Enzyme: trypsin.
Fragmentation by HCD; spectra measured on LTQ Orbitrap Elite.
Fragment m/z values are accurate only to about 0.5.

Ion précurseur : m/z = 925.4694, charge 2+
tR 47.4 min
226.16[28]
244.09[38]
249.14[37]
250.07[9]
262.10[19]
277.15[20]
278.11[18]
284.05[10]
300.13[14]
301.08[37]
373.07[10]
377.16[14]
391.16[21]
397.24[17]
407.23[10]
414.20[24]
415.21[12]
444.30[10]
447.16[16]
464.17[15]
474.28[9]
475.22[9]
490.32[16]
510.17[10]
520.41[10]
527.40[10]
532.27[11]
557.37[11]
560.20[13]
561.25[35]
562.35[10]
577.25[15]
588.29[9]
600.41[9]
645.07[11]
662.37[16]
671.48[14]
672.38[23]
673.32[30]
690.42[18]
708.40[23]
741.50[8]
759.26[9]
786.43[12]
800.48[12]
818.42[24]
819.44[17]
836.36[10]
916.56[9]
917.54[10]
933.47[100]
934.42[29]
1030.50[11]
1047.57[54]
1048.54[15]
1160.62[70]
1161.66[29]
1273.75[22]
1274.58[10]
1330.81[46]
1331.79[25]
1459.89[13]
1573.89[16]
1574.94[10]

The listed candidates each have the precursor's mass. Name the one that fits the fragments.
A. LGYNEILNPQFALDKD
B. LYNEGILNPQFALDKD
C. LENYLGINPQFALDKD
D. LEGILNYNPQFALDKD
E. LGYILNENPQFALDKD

Answer: B
Series b and y, matched ions: 14 for A, 19 for B, 13 for C, 11 for D and 13 for E.

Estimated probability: 0.99
Peak assignments: {"933.47": "y8", "1160.62": "y10", "1047.57": "y9", "1330.81": "y12", "244.09": "y2-H2O", "249.14": "a2", "561.25": "y5", "673.32": "b6-NH3", "1161.66": "y10+i", "934.42": "y8+i", "1331.79": "y12+i", "818.42": "y7-H2O", "672.38": "b6-H2O", "708.40": "y6", "1273.75": "y11", "391.16": "b3", "277.15": "b2", "262.10": "y2", "690.42": "b6", "662.37": "a6", "1573.89": "y14", "490.32": "y4", "1048.54": "y9+i", "577.25": "b5", "377.16": "y3", "560.20": "b5-NH3", "1459.89": "y13", "786.43": "b7-NH3", "1030.50": "y9-NH3", "836.36": "y7", "1274.58": "y11+i", "1574.94": "y14+i", "373.07": "b3-H2O", "520.41": "b4", "562.35": "y5+i", "917.54": "b8"}